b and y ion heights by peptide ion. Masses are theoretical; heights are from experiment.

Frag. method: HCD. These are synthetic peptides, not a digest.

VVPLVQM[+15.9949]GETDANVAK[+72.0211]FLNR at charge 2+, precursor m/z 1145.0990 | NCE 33
175.1190 (759) y1; 199.1441 (238) b2; 289.1619 (339) y2; 296.1969 (373) b3; 402.2459 (437) y3;
409.2809 (326) b4; 549.3143 (1000) y4; 749.4304 (432) y5; 820.4676 (726) y6; 919.5359 (289) y7;
1033.5789 (327) y8; 1104.6160 (696) y9; 1219.6429 (468) y10; 1320.6907 (474) y11; 1449.7333 (202) y12;
1506.7546 (626) y13; 1653.7900 (106) y14

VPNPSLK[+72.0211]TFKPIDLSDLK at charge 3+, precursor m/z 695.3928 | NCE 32
147.1128 (417) y1; 197.1284 (240) b2; 260.1969 (632) y2; 311.1714 (44) b3; 375.2238 (55) y3;
408.2242 (69) b4; 450.7555 (210) y8(2+); 455.2556 (60) b8(2+); 462.2558 (100) y4; 575.3399 (104) y5;
608.3402 (32) b6; 638.8610 (136) y11(2+); 690.3668 (169) y6; 738.9191 (113) y12(2+); 795.4611 (150) y13(2+);
803.4509 (133) y7; 808.4564 (35) b7; 838.9771 (230) y14(2+); 887.5035 (1000) y15(2+); 900.5037 (903) y8;
909.5040 (70) b8; 944.5250 (644) y16(2+); 993.0513 (169) y17(2+); 1028.5986 (19) y9; 1056.5724 (21) b9;
1175.6670 (84) y10; 1276.7147 (123) y11

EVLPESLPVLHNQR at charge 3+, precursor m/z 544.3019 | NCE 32
175.1190 (204) y1; 229.1183 (758) b2; 277.6433 (54) y4(2+); 303.1775 (16) y2; 334.1854 (68) y5(2+);
342.2024 (50) b3; 383.7196 (12) y6(2+); 417.2205 (115) y3; 432.2459 (471) y7(2+); 439.2551 (4) b4;
488.7880 (27) y8(2+); 532.3040 (191) y9(2+); 554.2794 (295) y4; 596.8253 (168) y10(2+); 645.3517 (465) y11(2+);
667.3634 (179) y5; 701.8937 (134) y12(2+); 766.4318 (46) y6; 863.4846 (1000) y7; 976.5687 (36) y8;
1063.6007 (152) y9; 1192.6433 (18) y10; 1289.6960 (2) y11

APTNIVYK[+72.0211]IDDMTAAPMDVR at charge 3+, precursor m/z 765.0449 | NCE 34
169.0972 (44) b2; 175.1190 (303) y1; 270.1448 (50) b3; 274.1874 (1000) y2; 309.1574 (156) y5(2+);
344.6760 (28) y6(2+); 384.1878 (105) b4; 389.2143 (60) y3; 480.2635 (97) b8(2+); 497.2718 (308) b5;
520.2548 (66) y4; 596.3402 (246) b6; 617.3076 (823) y5; 688.3447 (496) y6; 759.3818 (681) y7;
860.4294 (514) y8; 959.5197 (224) b8; 991.4700 (114) y9; 1072.6038 (80) b9; 1106.4969 (96) y10;
1187.6306 (54) b10; 1221.5238 (109) y11; 1302.6576 (145) b11; 1334.6079 (57) y12

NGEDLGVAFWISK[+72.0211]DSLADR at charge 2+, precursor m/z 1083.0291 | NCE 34
172.0717 (158) b2; 175.1190 (639) y1; 290.1459 (62) y2; 301.1143 (171) b3; 361.1830 (118) y3;
416.1412 (281) b4; 474.2671 (77) y4; 529.2253 (30) b5; 561.2991 (771) y5; 586.2467 (106) b6;
676.3260 (172) y6; 685.3151 (62) b7; 756.3522 (32) b8; 876.4421 (146) y7; 963.4742 (723) y8;
1076.5582 (502) y9; 1262.6376 (784) y10; 1409.7059 (751) y11; 1480.7430 (1000) y12; 1579.8115 (163) y13;
1636.8330 (445) y14; 1864.9440 (59) y16

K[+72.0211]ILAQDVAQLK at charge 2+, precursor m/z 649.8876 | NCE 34
147.1128 (216) y1; 260.1969 (119) y2; 314.2074 (454) b2; 388.2554 (93) y3; 427.2915 (194) b3;
459.2926 (234) y4; 498.3286 (25) b4; 558.3610 (148) y5; 673.3879 (137) y6; 741.4141 (41) b6;
801.4465 (173) y7; 840.4825 (48) b7; 872.4836 (526) y8; 911.5197 (43) b8; 985.5677 (1000) y9;
1098.6517 (88) y10

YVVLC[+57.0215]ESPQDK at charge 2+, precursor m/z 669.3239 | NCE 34
147.1128 (105) y1; 262.1397 (115) y2; 263.1390 (1000) b2; 362.2074 (270) b3; 390.1983 (50) y3;
432.1818 (66) y7(2+); 487.2511 (856) y4; 488.7238 (49) y8(2+); 574.2831 (461) y5; 703.3257 (171) y6;
863.3564 (728) y7; 976.4404 (687) y8; 1075.5088 (646) y9; 1076.5081 (293) b9; 1174.5773 (31) y10

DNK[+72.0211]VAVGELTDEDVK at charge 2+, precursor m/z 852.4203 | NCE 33
147.1128 (58) y1; 230.0771 (63) b2; 246.1812 (69) y2; 361.2082 (64) y3; 430.1932 (1000) b3;
490.2508 (86) y4; 529.2617 (128) b4; 600.2988 (98) b5; 605.2777 (85) y5; 699.3672 (27) b6;
706.3254 (103) y6; 819.4094 (110) y7; 948.4520 (48) y8; 1005.4735 (523) y9; 1104.5419 (243) y10;
1175.5790 (627) y11; 1274.6475 (183) y12; 1474.7635 (16) y13

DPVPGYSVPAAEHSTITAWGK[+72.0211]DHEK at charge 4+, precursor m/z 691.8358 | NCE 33
147.1128 (265) y1; 213.0870 (735) b2; 276.1554 (183) y2; 312.1554 (530) b3; 413.2143 (185) y3;
486.2327 (420) y7(2+); 521.7513 (34) y8(2+); 528.2413 (118) y4; 650.6499 (73) y17(3+); 728.3574 (58) y5;
785.3788 (590) y6; 791.3864 (84) y13(2+); 818.3959 (75) y22(3+); 855.9077 (45) y14(2+); 891.4263 (102) y15(2+);
897.4388 (223) b18(2+); 926.9448 (47) y16(2+); 971.4581 (384) y7; 975.4713 (1000) y17(2+); 1025.0055 (78) y18(2+);
1042.4952 (180) y8; 1068.5215 (146) y19(2+); 1143.5430 (368) y9; 1150.0531 (82) y20(2+); 1178.5638 (118) y21(2+);
1256.6270 (104) y10; 1357.6747 (140) y11; 1444.7067 (146) y12; 1581.7656 (91) y13; 1710.8082 (39) y14

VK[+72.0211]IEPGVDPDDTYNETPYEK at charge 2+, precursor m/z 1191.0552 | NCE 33
276.1554 (63) y2; 300.1918 (1000) b2; 413.2758 (323) b3; 536.2715 (387) y4; 542.3184 (121) b4;
637.3192 (137) y5; 880.4047 (66) y7; 920.3996 (108) y16(2+); 1043.4680 (59) y8; 1144.5157 (92) y9;
1259.5426 (62) y10; 1471.6223 (352) y12; 1586.6493 (100) y13; 1839.7919 (118) y16

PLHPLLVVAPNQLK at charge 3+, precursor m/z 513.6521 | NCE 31
147.1128 (57) y1; 174.6051 (10) b3(2+); 211.1441 (175) b2; 260.1969 (37) y2; 279.6736 (136) b5(2+);
300.1792 (495) y5(2+); 335.6978 (58) y6(2+); 336.2156 (337) b6(2+); 348.2030 (344) b3; 385.7498 (141) b7(2+);
434.7662 (5) y8(2+); 435.2840 (38) b8(2+); 445.2558 (14) b4; 470.8026 (6) b9(2+); 502.2984 (151) y4;
519.3289 (4) b10(2+); 558.3398 (233) b5; 599.3511 (1000) y5; 670.3882 (670) y6; 671.4239 (859) b6;
769.4567 (355) y7; 770.4923 (677) b7; 868.5251 (68) y8; 869.5607 (164) b8; 940.5978 (19) b9;
981.6091 (18) y9; 1191.7460 (4) y11

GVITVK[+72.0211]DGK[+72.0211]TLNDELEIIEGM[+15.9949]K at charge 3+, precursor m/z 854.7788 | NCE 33
147.1128 (427) y1; 157.0972 (267) b2; 270.1812 (497) b3; 294.1482 (134) y2; 351.1697 (919) y3;
371.2289 (544) b4; 470.2973 (272) b5; 480.2122 (982) y4; 593.2963 (922) y5; 670.4134 (191) b6;
706.3804 (825) y6; 743.3934 (67) b13(2+); 785.4404 (76) b7; 835.4230 (1000) y7; 948.5070 (532) y8;
1042.5779 (134) b9; 1077.5497 (298) y9; 1143.6256 (78) b10; 1192.5765 (342) y10; 1306.6195 (470) y11;
1419.7036 (133) y12; 1520.7512 (156) y13

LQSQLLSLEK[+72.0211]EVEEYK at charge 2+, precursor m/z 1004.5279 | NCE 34
147.1128 (194) y1; 242.1499 (954) b2; 310.1761 (334) y2; 329.1819 (783) b3; 439.2187 (269) y3;
457.2405 (241) b4; 568.2613 (421) y4; 570.3246 (220) b5; 667.3297 (350) y5; 671.3666 (51) b11(2+);
683.4086 (44) b6; 770.4407 (20) b7; 796.3723 (216) y6; 996.4884 (387) y7; 1125.5310 (377) y8;
1238.6151 (317) y9; 1325.6471 (1000) y10; 1438.7312 (572) y11; 1551.8152 (223) y12; 1679.8738 (77) y13;
1766.9059 (200) y14

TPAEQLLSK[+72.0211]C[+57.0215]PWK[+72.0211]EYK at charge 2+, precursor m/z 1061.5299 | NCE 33
147.1128 (244) y1; 199.1077 (280) b2; 270.1448 (357) b3; 310.1761 (255) y2; 399.1874 (386) b4;
439.2187 (136) y3; 527.2460 (356) b5; 639.3348 (476) y4; 640.3301 (365) b6; 641.8105 (250) y8(2+);
753.4141 (121) b7; 825.4141 (115) y5; 922.4669 (1000) y6; 1040.5623 (79) b9